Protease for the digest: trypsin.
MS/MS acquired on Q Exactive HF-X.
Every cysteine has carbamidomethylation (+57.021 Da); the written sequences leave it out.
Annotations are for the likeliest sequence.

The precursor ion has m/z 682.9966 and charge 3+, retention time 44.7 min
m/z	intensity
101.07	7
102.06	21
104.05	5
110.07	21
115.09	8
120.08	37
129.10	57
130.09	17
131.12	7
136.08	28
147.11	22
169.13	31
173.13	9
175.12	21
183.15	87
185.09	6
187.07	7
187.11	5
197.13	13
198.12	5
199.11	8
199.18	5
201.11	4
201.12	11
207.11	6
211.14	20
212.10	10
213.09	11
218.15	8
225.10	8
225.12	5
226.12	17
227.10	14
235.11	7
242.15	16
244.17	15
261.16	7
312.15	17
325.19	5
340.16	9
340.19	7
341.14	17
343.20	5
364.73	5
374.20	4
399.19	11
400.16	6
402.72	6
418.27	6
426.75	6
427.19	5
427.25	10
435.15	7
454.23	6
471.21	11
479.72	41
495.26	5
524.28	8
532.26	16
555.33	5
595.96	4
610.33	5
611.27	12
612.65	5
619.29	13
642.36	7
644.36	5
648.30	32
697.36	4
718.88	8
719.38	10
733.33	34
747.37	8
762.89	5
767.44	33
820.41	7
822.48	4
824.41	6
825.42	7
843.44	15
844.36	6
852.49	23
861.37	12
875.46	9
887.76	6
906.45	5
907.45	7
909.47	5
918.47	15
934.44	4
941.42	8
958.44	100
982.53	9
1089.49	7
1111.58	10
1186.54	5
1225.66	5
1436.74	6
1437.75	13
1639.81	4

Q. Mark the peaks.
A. {"y1 +R": 175.12, "y4 +PME": 532.26, "y5 +S": 619.29, "y6 +N": 733.33, "y8 +PQ": 958.44, "y8^2": 479.72, "y9 +M": 1089.49, "y10 +P": 1186.54, "b2 +IQ": 242.15, "b3 +T": 343.20, "y7-NH3": 844.36, "y8-NH3": 941.42, "y8-NH3^2": 471.21, "b2-NH3": 225.12, "b3-H2O": 325.19, "b9-H2O": 843.44, "int GGP": 212.10, "int PQN": 340.16, "int PQNS": 427.19, "Q immonium": 101.07, "E immonium": 102.06, "M immonium": 104.05, "F immonium": 120.08}

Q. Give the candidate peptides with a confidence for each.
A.
1. IQTVSFAGGPMPQNSPMER - 0.99

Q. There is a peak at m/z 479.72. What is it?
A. The signal at m/z 479.72 is annotated y8^2: the last 8 residues (PQNSPMER), charge 2+.

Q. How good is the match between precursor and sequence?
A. Error +0.8 ppm vs. calculated m/z 682.9960.

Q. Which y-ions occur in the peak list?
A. y1, y4, y5, y6, y8, y9 and y10.